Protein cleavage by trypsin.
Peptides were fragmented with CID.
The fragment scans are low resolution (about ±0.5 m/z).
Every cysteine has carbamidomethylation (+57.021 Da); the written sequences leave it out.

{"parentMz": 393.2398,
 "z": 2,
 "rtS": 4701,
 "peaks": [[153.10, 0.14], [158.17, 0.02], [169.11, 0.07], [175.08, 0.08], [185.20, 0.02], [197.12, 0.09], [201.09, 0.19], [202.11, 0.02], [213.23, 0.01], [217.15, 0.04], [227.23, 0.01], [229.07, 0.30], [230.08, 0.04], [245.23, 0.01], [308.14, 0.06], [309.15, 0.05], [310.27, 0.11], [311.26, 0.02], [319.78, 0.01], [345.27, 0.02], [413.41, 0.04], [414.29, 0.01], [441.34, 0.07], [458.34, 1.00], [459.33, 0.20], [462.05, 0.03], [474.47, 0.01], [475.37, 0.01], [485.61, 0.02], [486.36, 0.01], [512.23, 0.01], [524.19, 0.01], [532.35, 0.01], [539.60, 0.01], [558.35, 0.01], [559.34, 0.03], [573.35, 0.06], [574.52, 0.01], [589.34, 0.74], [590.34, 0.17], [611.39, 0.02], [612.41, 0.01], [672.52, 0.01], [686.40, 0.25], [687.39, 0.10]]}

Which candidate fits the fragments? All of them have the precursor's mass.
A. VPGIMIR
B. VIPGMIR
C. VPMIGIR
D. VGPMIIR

Which one? C, VPMIGIR.

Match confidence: 98%
Ion assignments: 169.11: a2 | 175.08: y1 | 197.12: b2 | 310.27: b3-18 | 345.27: y3 | 458.34: y4 | 459.33: y4 iso1 | 589.34: y5 | 590.34: y5 iso1 | 686.40: y6 | 687.39: y6 iso1